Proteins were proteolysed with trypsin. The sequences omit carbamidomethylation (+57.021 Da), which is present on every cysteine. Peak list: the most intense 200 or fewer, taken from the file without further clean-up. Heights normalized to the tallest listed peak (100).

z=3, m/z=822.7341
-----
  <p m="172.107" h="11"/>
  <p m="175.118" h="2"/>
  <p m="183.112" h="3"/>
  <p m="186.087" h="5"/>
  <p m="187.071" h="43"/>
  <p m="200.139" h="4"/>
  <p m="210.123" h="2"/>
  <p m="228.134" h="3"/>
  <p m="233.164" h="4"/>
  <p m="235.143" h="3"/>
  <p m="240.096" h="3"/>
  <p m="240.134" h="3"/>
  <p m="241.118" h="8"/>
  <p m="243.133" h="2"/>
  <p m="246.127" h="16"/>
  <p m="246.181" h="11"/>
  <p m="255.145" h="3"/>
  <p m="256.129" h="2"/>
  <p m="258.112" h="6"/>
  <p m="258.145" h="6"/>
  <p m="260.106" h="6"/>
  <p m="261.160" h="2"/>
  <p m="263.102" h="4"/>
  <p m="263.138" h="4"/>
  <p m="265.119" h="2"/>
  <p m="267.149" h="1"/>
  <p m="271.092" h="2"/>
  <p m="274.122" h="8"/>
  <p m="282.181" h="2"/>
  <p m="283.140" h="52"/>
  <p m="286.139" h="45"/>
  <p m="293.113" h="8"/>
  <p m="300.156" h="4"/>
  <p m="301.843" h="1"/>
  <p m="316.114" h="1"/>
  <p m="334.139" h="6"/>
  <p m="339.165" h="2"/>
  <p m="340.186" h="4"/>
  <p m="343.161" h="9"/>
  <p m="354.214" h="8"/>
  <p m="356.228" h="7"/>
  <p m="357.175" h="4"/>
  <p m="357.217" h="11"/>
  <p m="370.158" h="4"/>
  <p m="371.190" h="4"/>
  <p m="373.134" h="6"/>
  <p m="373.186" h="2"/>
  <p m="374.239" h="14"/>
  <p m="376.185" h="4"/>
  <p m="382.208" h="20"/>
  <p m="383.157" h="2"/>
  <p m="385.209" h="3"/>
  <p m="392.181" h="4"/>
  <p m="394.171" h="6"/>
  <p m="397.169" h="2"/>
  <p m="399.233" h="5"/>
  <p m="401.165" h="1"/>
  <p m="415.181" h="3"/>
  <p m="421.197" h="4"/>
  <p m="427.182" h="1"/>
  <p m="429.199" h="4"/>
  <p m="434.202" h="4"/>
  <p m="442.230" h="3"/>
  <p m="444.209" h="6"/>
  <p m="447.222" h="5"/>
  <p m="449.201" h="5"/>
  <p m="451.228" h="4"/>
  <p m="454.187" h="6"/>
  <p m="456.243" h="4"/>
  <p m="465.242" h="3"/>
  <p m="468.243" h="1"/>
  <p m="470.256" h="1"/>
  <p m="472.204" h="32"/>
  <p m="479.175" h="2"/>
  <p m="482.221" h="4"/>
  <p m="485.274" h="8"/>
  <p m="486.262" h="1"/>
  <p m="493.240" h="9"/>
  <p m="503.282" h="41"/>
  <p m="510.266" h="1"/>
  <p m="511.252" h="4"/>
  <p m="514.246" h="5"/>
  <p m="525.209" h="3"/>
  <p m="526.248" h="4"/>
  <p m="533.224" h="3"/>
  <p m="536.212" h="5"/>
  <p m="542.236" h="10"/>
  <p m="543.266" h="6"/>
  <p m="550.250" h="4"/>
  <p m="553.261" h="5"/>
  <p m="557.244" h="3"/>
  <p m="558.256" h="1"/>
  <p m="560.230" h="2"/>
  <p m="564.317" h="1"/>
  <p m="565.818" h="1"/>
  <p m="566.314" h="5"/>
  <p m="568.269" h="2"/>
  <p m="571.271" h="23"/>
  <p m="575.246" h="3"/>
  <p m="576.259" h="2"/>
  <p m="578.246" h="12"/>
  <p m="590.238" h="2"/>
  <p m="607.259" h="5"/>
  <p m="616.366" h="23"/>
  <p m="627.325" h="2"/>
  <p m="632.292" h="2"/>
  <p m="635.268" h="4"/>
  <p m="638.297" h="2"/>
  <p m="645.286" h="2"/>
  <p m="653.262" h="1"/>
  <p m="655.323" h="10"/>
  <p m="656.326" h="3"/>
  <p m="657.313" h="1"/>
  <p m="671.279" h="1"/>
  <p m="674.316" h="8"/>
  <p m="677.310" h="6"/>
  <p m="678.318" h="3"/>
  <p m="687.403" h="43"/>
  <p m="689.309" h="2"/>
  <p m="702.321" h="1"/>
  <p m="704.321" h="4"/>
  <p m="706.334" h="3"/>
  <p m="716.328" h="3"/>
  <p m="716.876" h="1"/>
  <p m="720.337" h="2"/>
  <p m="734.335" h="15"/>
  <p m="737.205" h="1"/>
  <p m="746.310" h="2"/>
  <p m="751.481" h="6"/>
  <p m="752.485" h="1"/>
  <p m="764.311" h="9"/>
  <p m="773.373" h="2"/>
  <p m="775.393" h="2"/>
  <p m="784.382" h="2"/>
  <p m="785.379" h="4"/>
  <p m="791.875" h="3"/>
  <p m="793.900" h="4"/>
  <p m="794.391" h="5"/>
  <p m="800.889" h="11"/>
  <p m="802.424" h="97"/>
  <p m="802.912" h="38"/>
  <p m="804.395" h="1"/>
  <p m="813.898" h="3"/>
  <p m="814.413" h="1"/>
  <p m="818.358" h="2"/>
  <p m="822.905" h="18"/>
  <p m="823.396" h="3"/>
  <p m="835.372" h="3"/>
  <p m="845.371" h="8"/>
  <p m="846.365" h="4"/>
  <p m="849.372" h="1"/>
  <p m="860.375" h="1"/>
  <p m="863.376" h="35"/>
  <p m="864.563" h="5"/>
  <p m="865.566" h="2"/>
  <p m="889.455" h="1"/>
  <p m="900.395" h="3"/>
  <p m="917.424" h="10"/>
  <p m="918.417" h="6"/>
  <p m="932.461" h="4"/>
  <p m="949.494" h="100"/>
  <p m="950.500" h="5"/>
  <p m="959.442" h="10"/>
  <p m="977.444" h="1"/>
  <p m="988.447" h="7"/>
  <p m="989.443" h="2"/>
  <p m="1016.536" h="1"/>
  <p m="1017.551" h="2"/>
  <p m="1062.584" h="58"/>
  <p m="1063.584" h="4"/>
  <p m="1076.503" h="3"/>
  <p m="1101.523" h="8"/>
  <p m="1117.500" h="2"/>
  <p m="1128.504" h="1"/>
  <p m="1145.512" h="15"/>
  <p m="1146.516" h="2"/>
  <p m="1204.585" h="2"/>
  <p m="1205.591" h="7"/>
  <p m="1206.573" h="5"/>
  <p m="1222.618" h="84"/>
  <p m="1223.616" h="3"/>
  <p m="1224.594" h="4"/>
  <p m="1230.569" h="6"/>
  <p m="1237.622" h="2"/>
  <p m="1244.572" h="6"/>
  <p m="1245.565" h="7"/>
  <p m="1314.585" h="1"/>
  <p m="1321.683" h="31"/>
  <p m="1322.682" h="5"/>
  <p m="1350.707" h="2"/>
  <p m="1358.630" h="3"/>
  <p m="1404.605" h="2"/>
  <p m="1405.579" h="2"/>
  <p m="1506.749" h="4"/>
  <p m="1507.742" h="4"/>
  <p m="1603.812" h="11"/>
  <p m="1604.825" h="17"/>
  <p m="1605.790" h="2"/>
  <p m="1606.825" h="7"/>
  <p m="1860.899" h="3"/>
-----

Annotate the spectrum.
internal GQ 186.087, b2 187.071, internal QV-CO 200.139, internal QV 228.134, internal LF-CO 233.164, internal VY-CO 235.143, internal IE 243.133, internal CL-CO 246.127, y2 246.181, a3 258.145, internal VC 260.106, internal LF 261.160, internal FD 263.102, internal VY 263.138, internal YE-CO 265.119, internal CL 274.122, internal PGQ 283.140, b3 286.139, internal YE 293.113, internal DAI 300.156, internal FDA 334.139, internal EQV-H2O 339.165, b4 343.161, y3-H2O 356.228, internal EQV 357.175, y3-NH3 357.217, internal IEQ 371.190, y3 374.239, internal LFD 376.185, internal PGQV 382.208, internal VGEV 385.209, internal EVY 392.181, internal DAIE 429.199, internal AIEQ 442.230, a5 444.209, internal LFDA 447.222, internal GEVY 449.201, b5 472.204, y4-H2O 485.274, y4 503.282, internal PGQVC 542.236, b6-H2O 553.261, b6 571.271, y5 616.366, internal PGQVCL 655.323, internal PGQVCL iso1 656.326, y6 687.403, b7-H2O 716.328, b7 734.335, y14-NH3++ 793.900, y7 802.424, b8-H2O 845.371, b8 863.376, y8 949.494, y8 iso1 950.500, y9 1062.584, y9 iso1 1063.584, b11 1145.512, b11 iso1 1146.516, y10-NH3 1205.591, y10 1222.618, y10 iso1 1223.616, b12 1244.572, b12 iso1 1245.565, y11 1321.683, y11 iso1 1322.682, b13 1404.605, y13 1506.749, y13 iso1 1507.742, y14 1603.812, y14 iso1 1604.825

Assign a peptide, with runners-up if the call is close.
DAVGEVYEPGQVCLFDAIEQVK
Confidence in the match: 0.99
Also possible: n/a

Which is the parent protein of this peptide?
RWD domain-containing protein (SMACR_06585, A0A8S8ZZ48), residues 85 to 106.

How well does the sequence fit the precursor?
m/z calculated: 822.7334. Resulting error: +0.8 ppm.

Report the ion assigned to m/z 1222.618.
The peak at m/z 1222.618 is assigned to y10, which represents the last 10 residues (CLFDAIEQVK), charge 1+.